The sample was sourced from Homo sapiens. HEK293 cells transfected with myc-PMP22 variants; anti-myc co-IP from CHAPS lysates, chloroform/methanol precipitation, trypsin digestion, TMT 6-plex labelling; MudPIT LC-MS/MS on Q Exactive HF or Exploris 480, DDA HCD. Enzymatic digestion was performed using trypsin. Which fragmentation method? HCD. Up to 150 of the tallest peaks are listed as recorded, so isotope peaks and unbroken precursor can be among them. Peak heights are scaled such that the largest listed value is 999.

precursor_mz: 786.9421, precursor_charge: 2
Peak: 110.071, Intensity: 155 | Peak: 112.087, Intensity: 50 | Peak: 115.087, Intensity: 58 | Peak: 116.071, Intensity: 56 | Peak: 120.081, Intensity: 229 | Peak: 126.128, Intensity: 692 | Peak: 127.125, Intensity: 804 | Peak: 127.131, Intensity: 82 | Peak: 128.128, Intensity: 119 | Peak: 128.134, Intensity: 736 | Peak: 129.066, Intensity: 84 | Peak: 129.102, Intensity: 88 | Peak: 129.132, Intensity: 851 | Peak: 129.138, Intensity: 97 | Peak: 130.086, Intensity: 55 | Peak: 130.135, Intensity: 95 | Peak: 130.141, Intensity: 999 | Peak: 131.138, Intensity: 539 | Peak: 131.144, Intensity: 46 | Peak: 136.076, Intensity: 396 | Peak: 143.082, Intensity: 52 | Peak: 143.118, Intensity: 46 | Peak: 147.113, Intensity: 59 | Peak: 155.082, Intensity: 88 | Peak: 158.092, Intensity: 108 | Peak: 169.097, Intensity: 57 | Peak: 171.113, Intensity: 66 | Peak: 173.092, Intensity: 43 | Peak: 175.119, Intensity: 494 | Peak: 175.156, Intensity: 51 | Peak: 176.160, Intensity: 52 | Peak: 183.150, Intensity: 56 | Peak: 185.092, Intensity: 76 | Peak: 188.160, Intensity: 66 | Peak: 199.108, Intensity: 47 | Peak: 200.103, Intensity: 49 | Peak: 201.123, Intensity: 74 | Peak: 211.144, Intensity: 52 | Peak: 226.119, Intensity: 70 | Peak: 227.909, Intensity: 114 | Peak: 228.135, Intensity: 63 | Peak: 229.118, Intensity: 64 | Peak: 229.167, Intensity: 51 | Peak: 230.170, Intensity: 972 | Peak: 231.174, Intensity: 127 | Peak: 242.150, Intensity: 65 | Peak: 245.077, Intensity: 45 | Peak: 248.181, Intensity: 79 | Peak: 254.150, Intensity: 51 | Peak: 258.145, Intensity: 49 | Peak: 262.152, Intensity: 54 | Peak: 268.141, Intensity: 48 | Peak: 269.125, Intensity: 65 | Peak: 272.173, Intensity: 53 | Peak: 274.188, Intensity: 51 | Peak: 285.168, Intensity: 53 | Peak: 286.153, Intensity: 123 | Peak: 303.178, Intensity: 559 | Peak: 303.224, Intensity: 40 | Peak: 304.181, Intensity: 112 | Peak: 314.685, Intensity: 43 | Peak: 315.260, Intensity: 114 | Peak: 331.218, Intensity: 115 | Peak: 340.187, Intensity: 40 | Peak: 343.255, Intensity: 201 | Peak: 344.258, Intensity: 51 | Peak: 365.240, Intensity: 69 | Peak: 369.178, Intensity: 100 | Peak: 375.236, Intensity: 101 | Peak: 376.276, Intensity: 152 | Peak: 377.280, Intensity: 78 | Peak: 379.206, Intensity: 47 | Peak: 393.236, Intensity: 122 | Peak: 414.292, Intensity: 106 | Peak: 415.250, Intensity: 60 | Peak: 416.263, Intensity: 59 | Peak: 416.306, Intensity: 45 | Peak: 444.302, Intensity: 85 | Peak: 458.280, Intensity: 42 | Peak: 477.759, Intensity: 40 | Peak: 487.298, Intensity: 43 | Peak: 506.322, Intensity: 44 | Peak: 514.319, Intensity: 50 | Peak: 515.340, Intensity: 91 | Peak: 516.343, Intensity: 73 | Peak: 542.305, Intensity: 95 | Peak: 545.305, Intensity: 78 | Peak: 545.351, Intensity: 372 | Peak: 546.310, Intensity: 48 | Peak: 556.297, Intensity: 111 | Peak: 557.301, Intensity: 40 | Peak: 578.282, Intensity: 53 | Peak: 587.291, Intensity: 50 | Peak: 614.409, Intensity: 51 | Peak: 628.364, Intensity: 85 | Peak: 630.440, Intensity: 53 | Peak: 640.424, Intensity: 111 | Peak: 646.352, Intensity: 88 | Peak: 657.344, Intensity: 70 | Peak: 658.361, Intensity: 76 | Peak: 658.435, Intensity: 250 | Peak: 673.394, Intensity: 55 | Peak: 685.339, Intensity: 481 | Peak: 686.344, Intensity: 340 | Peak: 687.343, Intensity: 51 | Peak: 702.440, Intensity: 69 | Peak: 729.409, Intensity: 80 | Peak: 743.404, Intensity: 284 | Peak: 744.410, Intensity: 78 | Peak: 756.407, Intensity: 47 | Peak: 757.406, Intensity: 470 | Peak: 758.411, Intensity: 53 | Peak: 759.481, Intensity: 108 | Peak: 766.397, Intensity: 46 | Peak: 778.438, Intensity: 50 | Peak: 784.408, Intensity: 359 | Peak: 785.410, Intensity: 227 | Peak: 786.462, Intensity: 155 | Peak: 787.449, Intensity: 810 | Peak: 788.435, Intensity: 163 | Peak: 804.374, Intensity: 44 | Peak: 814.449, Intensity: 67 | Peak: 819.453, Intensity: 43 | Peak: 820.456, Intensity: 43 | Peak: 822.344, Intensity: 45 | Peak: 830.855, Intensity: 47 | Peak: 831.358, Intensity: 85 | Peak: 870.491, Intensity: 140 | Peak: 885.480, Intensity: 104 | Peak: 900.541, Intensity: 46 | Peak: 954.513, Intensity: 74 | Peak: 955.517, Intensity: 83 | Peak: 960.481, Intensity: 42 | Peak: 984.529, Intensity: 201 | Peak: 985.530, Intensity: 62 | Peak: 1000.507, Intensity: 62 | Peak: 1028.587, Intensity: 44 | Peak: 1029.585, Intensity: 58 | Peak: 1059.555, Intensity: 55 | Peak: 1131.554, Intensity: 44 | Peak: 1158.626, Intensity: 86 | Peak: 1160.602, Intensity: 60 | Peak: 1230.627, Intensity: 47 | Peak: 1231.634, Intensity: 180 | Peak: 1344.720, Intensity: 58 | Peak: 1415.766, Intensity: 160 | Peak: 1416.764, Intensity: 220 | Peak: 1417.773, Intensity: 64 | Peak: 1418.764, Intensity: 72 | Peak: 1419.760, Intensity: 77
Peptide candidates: {"(tmt)-LATVGDLEEIQR": "99%"}
Modified residues: a TMT 6/10/11-plex tag on the N-terminus
Theoretical neutral mass: 1571.8722 Da
Mass error: -1.6 ppm
Share of listed intensity explained: 42%
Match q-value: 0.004
Species: Homo sapiens
Observed mass: 1571.870 Da
Ions assigned:
immonium R-NH3	112.087
reporter ion	126.128
reporter ion	127.125
reporter ion	127.131
reporter ion	128.128
reporter ion	128.134
reporter ion	129.132
reporter ion	129.138
reporter ion	130.135
reporter ion	130.141
reporter ion	131.138
reporter ion	131.144
y1-NH3+	158.092
y1+	175.119
intact tag	230.170
intact tag isotope	231.174
y2-H2O+	285.168
y2-NH3+	286.153
y2+	303.178
y2+ isotope	304.181
a1+	315.260
b1+	343.255
b1+ isotope	344.258
b2+	414.292
y3+	416.263
b3+	515.340
y4+	545.305
y4+ isotope	546.310
b4+	614.409
precursor-NH3++	778.438
b8+	1028.587
y11+	1230.627